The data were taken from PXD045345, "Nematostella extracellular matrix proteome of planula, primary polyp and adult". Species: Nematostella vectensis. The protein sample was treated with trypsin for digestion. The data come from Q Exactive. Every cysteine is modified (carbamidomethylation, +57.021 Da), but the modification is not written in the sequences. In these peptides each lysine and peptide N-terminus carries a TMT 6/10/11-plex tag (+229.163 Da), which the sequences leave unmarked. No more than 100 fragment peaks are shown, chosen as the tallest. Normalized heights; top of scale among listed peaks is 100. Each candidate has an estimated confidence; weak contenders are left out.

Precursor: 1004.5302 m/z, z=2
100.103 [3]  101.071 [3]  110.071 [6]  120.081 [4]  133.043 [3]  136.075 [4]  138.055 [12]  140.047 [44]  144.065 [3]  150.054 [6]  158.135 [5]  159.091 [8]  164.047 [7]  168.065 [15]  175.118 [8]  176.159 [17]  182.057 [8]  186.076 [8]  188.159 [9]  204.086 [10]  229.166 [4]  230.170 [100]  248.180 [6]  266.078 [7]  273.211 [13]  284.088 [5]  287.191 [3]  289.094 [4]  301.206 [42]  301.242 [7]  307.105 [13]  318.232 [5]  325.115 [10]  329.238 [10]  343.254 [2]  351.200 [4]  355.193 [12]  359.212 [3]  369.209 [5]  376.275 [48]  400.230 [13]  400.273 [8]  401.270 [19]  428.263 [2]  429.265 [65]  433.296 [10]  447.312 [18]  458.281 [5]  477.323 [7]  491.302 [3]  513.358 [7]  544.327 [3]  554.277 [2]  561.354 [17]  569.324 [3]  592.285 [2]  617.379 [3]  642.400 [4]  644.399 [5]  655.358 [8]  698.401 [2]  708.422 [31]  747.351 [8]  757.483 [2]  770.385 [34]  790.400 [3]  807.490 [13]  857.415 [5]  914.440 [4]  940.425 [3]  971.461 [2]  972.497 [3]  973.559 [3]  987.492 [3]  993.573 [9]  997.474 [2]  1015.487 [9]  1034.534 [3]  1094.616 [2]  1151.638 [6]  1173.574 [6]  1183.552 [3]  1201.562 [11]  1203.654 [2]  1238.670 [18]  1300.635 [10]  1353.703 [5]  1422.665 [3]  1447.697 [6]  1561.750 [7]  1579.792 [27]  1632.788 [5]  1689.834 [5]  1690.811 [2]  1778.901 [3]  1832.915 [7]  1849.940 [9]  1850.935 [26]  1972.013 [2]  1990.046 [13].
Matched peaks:
y1+: 376.275
y2+: 447.312
y3+: 561.354
y4+: 708.422
y5+: 807.490
y6+: 993.573
y7+: 1094.616
y8+: 1151.638
y9+: 1238.670
y10+: 1353.703
y12+: 1579.792
y12++: 790.400
b1+: 301.206
b2+: 429.265
b4+: 655.358
b5+: 770.385
b6+: 857.415
b7+: 914.440
b8+: 1015.487
b9+: 1201.562
b10+: 1300.635
b11+: 1447.697
b12+: 1561.750
b13+: 1632.788
y3-NH3+: 544.327
y13-H2O+: 1689.834
y13-NH3+: 1690.811
b8-H2O+: 997.474
b9-H2O+: 1183.552
a1+: 273.211
a2+: 401.270
a8+: 987.492
a9+: 1173.574
Q immonium: 101.071
F immonium: 120.081
W immonium: 159.091
intact tag: 230.170
Matches:
1. AQPEDSGTWVFNAK (very strong, 99%)
Precursor mass error: -0.4 ppm; Cleavages seen: 12 of 13; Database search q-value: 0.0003; From protein: Uncharacterized protein (NEMVEDRAFT_v1g213259, A7SJL2); Order not shown by the fragments: P3-E4